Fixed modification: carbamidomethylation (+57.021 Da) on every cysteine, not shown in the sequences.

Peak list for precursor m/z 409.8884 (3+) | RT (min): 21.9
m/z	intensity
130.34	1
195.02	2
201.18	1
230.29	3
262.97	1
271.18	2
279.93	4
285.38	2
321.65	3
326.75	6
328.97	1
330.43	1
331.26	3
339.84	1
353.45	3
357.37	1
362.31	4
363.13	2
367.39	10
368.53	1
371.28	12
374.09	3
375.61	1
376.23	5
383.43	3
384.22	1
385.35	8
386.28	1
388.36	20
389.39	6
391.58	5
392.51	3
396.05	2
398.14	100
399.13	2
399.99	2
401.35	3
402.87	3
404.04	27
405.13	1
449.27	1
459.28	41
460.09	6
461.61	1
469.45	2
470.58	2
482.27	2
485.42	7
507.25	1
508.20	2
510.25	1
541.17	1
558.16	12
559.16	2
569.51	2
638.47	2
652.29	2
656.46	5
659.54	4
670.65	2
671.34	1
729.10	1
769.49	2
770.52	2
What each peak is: y(3) (331.26), y(4) (388.36), y(5) (459.28), y(5)(2+) (230.29), y(6)(2+) (279.93), y(7) (659.54), b(5)(2+) (285.38), b(7)(2+) (385.35), y(4)-17 (371.28), y(11)(2+) or y(6) (558.16), precursor-18(3+) (404.04), y(4) iso1 (389.39), y(5) iso1 (460.09)
Rank 1: LCHASTVAGLAK
P(correct): 0.99
Modified residues: only the fixed ones
Elemental formula: C52H90N16O16S
Calculated monoisotopic mass: 1226.6441 Da
Precursor error: -0.6 ppm
Bond coverage: 5 of 11
Precursor neutral mass: 1226.643 Da
Residues the ladder does not order: L1-S5, L10-K12

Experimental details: The origin of the sample is Eubacterium limosum. Sample details: strain: ATCC 8486; genome: CP019962.1; material: cells; treatment: gamma-butyrobetaine as growth substrate; dose: 50 mM; medium: defined anaerobic low salt medium. The protease here was trypsin. Mass spectrometer: Orbitrap Fusion. Fragments were measured at unit resolution, so match them within 0.5 m/z.